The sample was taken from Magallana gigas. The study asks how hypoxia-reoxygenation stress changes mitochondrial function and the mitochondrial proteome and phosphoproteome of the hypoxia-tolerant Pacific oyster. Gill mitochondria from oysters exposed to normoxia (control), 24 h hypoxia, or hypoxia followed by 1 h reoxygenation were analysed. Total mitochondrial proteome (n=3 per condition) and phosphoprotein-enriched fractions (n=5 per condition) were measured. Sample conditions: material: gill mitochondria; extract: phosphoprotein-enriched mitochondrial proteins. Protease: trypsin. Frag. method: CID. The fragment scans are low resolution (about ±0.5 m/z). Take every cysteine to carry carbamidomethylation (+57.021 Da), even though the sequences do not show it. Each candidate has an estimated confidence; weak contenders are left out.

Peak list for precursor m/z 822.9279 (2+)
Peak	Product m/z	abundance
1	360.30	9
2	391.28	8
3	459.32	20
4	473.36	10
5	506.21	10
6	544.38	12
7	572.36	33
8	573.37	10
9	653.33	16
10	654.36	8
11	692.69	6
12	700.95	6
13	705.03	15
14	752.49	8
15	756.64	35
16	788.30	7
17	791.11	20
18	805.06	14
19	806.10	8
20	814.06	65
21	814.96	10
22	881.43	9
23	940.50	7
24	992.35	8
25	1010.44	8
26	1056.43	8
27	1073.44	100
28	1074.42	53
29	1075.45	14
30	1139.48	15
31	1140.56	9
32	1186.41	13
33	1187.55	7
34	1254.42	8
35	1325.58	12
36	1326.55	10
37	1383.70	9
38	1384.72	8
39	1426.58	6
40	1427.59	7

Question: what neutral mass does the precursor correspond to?
M = (m/z − 1.00728) × 2 = 1643.841 Da.

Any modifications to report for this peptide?
Modifications to report: none.

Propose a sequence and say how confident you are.
LFVVIPEEEKQAQD - 0.99

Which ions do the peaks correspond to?
360.30 b3 | 459.32 b4 | 544.38 a5 | 572.36 b5 | 573.37 b5 13C | 756.64 b13(2+) | 814.06 precursor-H2O(2+) | 1056.43 y9-NH3 or b9 | 1073.44 y9 | 1074.42 y9 13C | 1186.41 y10 | 1187.55 y10 13C | 1383.70 b12 | 1384.72 y12